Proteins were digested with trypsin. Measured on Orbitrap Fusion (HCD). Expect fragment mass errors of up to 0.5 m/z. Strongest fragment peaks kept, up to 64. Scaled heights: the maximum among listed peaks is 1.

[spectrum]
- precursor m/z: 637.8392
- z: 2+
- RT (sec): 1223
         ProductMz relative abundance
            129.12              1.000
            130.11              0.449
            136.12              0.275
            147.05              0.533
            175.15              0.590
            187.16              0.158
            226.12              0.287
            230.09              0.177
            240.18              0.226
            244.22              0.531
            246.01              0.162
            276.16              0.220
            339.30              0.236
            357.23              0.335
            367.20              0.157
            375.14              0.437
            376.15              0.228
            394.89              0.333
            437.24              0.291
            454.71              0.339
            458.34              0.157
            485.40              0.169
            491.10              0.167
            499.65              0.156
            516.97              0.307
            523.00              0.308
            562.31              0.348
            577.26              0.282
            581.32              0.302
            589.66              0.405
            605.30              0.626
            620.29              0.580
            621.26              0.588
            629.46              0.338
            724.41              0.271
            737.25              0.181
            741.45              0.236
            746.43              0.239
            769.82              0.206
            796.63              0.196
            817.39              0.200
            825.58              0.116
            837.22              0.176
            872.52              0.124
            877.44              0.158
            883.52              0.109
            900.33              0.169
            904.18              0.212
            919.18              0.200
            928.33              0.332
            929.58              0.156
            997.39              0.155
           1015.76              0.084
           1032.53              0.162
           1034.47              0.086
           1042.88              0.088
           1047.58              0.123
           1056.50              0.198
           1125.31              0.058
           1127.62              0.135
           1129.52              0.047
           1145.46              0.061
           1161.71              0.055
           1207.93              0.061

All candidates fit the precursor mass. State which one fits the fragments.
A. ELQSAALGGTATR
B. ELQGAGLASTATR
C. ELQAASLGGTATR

A: ELQSAALGGTATR.

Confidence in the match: highly likely
Other possibilities: EIKSVQNTAER (less likely)
Fragment ions, taking the likeliest candidate:
175.15	y1
276.16	y2
458.34	b4
516.97	y11 2+
562.31	y6
746.43	y8
817.39	y9
928.33	b10
1032.53	y11
1127.62	y12-H2O
1145.46	y12